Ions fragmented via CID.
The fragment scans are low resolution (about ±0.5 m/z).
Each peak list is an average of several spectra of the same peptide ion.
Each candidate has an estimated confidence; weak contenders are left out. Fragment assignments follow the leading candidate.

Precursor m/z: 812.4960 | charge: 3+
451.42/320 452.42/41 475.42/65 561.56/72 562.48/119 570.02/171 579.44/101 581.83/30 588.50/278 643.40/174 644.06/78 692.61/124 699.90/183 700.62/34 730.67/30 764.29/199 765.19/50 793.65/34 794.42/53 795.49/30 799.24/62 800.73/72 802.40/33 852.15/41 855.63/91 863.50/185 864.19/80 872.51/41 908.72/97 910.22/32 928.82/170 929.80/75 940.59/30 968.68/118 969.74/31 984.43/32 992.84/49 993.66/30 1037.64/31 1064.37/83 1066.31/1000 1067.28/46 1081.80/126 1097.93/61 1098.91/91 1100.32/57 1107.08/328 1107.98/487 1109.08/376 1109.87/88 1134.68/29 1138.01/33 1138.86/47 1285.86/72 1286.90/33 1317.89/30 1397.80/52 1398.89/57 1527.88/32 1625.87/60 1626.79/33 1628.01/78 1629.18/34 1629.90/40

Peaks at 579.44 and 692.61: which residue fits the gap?
They sit 113.17 apart, and that matches leucine or isoleucine (L/I) (residue mass 113.08).

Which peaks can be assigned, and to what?
451.42 (y1 +K[iTRAQ8plex]), 579.44 (y2 +Q), 692.61 (y3 +L), 908.72 (y5 +SE), 1037.64 (y6 +E), 475.42 (b2 +[iTRAQ8plex]-GL), 588.50 (b3 +I), 855.63 (b6 +PAV), 968.68 (b7 +I), 1081.80 (b8 +L), 1138.86 (b9 +G), 570.02 (b9²⁺), 1285.86 (b10 +F), 643.40 (b10²⁺), 1398.89 (b11 +L), 699.90 (b11²⁺), 1527.88 (b12 +E), 872.51 (b14²⁺ +SE), 562.48 (y2-NH3), 799.24 (b13-H2O²⁺), 863.50 (b14-H2O²⁺), 452.42 (y1 isotope), 969.74 (b7 isotope), 1286.90 (b10 isotope)

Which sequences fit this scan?
[iTRAQ8plex]-GLIPAVILGFLESELQK[iTRAQ8plex] [very high]

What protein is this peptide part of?
Patatin-like protein 2 (PLP2, O48723), residues 31 to 47.